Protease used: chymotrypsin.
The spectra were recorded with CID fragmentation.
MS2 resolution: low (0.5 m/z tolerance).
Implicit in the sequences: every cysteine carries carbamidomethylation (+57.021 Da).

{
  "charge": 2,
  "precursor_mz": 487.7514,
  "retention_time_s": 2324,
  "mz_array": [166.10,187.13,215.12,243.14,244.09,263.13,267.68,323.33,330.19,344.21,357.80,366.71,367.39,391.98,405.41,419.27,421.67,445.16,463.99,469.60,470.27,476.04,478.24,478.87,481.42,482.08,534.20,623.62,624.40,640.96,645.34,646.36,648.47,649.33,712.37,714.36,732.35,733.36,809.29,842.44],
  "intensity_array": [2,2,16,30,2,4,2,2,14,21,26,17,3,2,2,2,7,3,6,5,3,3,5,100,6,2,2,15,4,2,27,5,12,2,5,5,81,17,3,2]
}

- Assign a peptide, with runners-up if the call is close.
  LESPERPF
Posterior probability: 0.99
Alternatives: none close

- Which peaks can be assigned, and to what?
  166.10 = y1; 215.12 = a2; 243.14 = b2; 263.13 = y2; 323.33 = y5++; 330.19 = b3; 357.80 = y6-H2O++; 366.71 = y6++; 419.27 = y3; 478.87 = prec-H2O++; 645.34 = y5; 646.36 = y5 isotope; 712.37 = b6; 714.36 = y6-H2O; 732.35 = y6; 733.36 = y6 isotope; 809.29 = b7

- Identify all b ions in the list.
  b2, b3, b6 and b7.